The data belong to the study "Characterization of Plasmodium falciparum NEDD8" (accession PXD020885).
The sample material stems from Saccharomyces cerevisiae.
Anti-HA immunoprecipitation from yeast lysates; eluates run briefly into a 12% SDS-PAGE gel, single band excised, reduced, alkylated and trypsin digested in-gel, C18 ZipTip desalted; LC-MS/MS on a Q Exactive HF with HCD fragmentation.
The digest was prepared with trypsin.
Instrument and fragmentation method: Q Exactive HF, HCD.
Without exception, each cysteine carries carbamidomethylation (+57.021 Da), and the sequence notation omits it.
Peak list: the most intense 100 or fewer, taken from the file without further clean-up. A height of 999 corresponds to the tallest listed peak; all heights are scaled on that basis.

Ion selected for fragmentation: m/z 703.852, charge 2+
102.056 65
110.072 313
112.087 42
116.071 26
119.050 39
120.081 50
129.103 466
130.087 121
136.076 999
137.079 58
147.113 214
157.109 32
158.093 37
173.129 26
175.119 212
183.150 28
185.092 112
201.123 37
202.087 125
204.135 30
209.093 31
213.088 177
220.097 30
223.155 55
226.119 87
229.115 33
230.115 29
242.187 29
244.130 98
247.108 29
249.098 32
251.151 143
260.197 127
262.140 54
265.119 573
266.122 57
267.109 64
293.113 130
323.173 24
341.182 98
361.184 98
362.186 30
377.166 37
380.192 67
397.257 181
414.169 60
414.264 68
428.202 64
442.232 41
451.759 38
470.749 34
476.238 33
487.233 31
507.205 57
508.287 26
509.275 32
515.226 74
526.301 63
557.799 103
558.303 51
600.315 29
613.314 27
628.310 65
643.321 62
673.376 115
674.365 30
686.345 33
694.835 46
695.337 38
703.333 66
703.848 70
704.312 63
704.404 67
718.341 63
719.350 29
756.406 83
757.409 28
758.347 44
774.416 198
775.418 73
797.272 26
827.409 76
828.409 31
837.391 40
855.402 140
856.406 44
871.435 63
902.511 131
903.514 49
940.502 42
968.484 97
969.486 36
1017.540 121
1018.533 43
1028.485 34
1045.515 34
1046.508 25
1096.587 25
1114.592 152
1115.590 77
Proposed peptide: YEPDKTFEHLK - 0.99
Modifications: none
Molecular formula: C65H95N15O20
Intensity explained: 67%
Cleavages seen: 8 of 10
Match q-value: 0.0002
Source protein: Clathrin heavy chain (CHC1, P22137)
Taxon: Saccharomyces cerevisiae
Fragment matches:
mz,ion
102.056,E immonium
110.072,H immonium
120.081,F immonium
129.103,y1-H2O
130.087,y1-NH3
136.076,Y immonium
137.079,Y immonium 13C
147.113,y1
185.092,PD-CO internal
213.088,PD internal
223.155,HL-CO internal
242.187,y2-H2O
244.130,DK internal
249.098,EH-H2O internal
251.151,HL internal
260.197,y2
265.119,a2
266.122,a2 13C
267.109,EH internal
293.113,b2
341.182,PDK internal
362.186,EHL-H2O internal
380.192,EHL internal
397.257,y3
442.232,PDKT internal
451.759,y7^2+
508.287,y4-H2O
509.275,y8^2+
515.226,TFEH internal
526.301,y4
557.799,y9^2+
558.303,y9^2+ 13C
613.314,y10-H2O^2+
703.848,precursor^2+
718.341,PDKTFE internal
719.350,PDKTFE internal 13C
756.406,y6-H2O
757.409,y6-H2O 13C
774.416,y6
775.418,y6 13C
902.511,y7
903.514,y7 13C
1017.540,y8
1096.587,y9-H2O
1114.592,y9
1115.590,y9 13C